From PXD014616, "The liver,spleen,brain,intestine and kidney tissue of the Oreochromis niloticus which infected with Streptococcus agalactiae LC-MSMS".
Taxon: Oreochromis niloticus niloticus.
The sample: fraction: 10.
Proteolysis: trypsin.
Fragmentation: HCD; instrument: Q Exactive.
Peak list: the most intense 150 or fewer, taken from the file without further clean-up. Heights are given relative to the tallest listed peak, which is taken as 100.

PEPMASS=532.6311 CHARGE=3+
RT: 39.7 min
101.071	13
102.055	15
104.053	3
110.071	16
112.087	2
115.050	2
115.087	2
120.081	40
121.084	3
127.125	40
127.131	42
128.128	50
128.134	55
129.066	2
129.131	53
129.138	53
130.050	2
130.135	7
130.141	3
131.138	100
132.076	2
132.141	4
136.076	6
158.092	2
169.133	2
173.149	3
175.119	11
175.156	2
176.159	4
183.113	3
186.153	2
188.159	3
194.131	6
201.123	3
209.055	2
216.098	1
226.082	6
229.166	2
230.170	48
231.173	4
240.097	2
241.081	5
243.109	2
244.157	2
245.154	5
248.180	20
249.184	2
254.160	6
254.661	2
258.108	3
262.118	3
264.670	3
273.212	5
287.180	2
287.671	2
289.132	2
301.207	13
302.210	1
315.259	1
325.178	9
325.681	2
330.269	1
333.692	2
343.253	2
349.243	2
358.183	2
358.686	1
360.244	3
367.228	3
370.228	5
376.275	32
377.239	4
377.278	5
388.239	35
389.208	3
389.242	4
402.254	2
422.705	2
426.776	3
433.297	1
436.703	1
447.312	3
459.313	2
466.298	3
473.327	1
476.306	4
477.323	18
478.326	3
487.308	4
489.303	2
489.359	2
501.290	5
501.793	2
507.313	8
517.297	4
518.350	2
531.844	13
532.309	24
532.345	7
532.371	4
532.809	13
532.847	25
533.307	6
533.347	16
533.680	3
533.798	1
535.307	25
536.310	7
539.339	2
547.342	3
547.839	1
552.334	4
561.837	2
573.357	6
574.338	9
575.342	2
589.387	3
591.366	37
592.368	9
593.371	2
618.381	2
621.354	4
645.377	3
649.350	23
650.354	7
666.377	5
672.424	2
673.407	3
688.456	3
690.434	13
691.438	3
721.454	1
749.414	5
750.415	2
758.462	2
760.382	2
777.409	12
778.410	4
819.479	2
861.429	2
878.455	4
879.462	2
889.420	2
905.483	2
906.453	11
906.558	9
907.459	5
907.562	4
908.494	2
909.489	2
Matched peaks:
imm. Q: 101.071
imm. E: 102.055
imm. F: 120.081
imm. F M+1: 121.084
reporter: 127.125
reporter: 127.131
reporter: 128.128
reporter: 128.134
reporter: 129.131
reporter: 129.138
reporter: 130.135
reporter: 130.141
reporter: 131.138
reporter M+1: 132.141
internal NT: 216.098
whole tag: 230.170
whole tag M+1: 231.173
internal QE-H2O: 240.097
internal NQ: 243.109
internal QE: 258.108
internal FN: 262.118
a(1)+: 273.212
y(3)-H2O++: 287.180
y(3)-NH3++: 287.671
b(1)+: 301.207
b(1)+ M+1: 302.210
a(2)+: 360.244
b(2)-H2O+: 370.228
y(1)+: 376.275
y(1)+ M+1: 377.278
b(2)+: 388.239
b(2)+ M+1: 389.242
y(2)-H2O+: 459.313
y(2)+: 477.323
y(2)+ M+1: 478.326
a(3)+: 507.313
b(3)-H2O+: 517.297
b(3)+: 535.307
b(3)+ M+1: 536.310
y(3)-H2O+: 573.357
y(3)-NH3+: 574.338
y(3)-NH3+ M+1: 575.342
y(3)+: 591.366
y(3)+ M+1: 592.368
y(3)+ M+2: 593.371
a(4)+: 621.354
b(4)+: 649.350
b(4)+ M+1: 650.354
y(4)-H2O+: 672.424
y(4)-NH3+: 673.407
y(4)+: 690.434
y(4)+ M+1: 691.438
a(5)+: 749.414
a(5)+ M+1: 750.415
b(5)-NH3+: 760.382
b(5)+: 777.409
b(5)+ M+1: 778.410
y(5)+: 819.479
a(6)+: 878.455
a(6)+ M+1: 879.462
b(6)-NH3+: 889.420
b(6)+: 906.453
b(6)+ M+1: 907.459
Putative peptide: (tmt)-ASFNQEVNTK(tmt), 99%
Modified residues: a TMT 6/10/11-plex tag on the N-terminus and a TMT 6/10/11-plex tag on K10; Chemical formula: C64[13C]8H116N16[15N]2O22; Calculated monoisotopic mass: 1594.8721 Da; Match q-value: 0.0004; Measured neutral mass: 1594.871 Da